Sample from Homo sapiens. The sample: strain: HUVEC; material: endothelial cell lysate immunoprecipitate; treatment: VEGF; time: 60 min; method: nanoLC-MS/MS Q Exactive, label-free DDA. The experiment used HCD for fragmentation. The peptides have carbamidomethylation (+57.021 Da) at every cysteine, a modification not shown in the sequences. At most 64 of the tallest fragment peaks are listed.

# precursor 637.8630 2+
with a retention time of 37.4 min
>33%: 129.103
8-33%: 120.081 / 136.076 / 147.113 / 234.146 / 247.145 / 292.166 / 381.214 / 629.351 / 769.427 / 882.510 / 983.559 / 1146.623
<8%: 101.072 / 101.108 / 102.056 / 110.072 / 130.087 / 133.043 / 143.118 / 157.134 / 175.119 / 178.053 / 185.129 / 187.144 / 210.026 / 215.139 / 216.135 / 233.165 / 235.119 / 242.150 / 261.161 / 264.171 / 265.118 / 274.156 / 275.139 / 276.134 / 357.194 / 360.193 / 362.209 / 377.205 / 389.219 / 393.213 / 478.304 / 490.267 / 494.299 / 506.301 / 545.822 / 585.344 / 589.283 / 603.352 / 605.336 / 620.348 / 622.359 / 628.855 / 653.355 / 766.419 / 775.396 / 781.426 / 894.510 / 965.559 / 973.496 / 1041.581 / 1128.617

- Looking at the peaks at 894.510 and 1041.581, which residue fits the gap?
  The residue mass of phenylalanine (F) is 147.068, which matches the gap of 147.071.

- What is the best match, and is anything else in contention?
  KYTLFQIFSK
Match confidence: almost certain, 99%
Also possible: none in contention

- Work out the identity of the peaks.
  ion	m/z
Q immonium	101.07
a1	101.11
F immonium	120.08
y1-H2O	129.10
y1-NH3	130.09
Y immonium	136.08
y1	147.11
internal TL-CO	187.14
internal TL	215.14
y2-H2O	216.14
internal LF-CO	233.17
y2	234.15
internal QI	242.15
internal LF	261.16
a2	264.17
internal YT	265.12
b2-H2O	274.16
b2-NH3	275.14
internal FQ	276.13
b2	292.17
internal TLF	362.21
y3	381.21
internal LFQ	389.22
b3	393.21
a4	478.30
internal TLFQ	490.27
y4	494.30
b4	506.30
y5-NH3	605.34
y5	622.36
precursor-H2O++	628.86
precursor-NH3++	629.35
y6	769.43
b6	781.43
y7	882.51
b7	894.51
y8	983.56
b8	1041.58
b9	1128.62
y9	1146.62

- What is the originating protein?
  von Willebrand factor (VWF, P04275), residues 1362 to 1371.

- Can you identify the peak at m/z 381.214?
  What appears at m/z 381.214 is y3, namely the last 3 residues (FSK), charge 1+.